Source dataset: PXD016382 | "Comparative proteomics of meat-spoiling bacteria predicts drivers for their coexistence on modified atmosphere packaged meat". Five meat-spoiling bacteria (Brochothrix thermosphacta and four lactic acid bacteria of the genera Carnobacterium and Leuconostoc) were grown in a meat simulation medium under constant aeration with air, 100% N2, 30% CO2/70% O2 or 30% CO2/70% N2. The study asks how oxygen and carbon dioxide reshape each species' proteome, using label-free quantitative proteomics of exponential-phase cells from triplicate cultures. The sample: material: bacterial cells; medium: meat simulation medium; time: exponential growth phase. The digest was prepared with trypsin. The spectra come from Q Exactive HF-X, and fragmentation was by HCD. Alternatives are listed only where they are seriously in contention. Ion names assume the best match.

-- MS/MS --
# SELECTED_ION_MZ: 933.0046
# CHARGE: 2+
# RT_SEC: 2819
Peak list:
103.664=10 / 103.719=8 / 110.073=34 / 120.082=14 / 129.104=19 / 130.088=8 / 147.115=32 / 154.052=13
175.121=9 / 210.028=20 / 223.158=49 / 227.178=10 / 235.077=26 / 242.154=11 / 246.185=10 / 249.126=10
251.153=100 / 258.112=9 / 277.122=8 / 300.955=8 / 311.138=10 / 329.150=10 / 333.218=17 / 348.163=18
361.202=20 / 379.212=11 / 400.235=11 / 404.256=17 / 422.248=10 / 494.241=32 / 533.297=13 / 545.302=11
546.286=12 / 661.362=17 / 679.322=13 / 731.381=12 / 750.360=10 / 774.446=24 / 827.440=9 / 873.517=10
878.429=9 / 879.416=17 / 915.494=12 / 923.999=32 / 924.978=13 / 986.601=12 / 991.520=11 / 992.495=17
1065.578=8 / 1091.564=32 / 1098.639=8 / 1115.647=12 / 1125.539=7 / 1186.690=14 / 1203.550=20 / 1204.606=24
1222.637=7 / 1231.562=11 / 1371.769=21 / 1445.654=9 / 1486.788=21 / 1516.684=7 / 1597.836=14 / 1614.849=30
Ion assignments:
  147.115 y1
  246.185 y2
  333.218 y3
  404.256 y4
  533.297 y5
  661.362 y6
  774.446 y7
  873.517 y8
  986.601 y9
  1115.647 y10
  1186.690 y11
  1371.769 y13
  1486.788 y14
  1614.849 y15
  251.153 b2
  379.212 b3
  494.241 b4
  679.322 b6
  750.360 b7
  879.416 b8
  992.495 b9
  1091.564 b10
  546.286 b10++
  731.381 b13++
  129.104 y1-H2O
  130.088 y1-NH3
  1597.836 y15-NH3
  361.202 b3-H2O
  223.158 a2
  923.999 p-H2O++
  242.154 internal LQ
  258.112 internal QE
  311.138 internal QAE-H2O
  329.150 internal QAE
  110.073 Imm-H
Candidates:
1. HLQDGQAELVLQEASVK - high, 99%
PTMs: none | Error: +13.7 ppm